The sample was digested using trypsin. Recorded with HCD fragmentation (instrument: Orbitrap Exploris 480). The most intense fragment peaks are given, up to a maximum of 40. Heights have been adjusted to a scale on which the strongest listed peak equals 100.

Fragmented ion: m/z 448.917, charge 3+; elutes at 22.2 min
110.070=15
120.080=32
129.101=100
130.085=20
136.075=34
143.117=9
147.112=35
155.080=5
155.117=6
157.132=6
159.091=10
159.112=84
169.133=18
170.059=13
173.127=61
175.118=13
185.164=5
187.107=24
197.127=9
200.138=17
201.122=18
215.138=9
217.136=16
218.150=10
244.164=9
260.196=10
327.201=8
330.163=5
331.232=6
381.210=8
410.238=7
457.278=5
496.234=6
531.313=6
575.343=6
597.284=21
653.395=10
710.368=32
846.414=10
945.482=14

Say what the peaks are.
147.112 → y1 +K
260.196 → y2 +L
331.232 → y3 +A
531.313 → y5 +AE
846.414 → y8 +DEA
945.482 → y9 +V
201.122 → b2 +TV
129.101 → y1-18
130.085 → y1-17
173.127 → a2
244.164 → a3

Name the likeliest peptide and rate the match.
#1 TVAKVDEAAEALK (prob. 0.99)

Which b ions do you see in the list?
b2.

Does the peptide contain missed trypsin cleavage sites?
Missed sites: 1, after K4.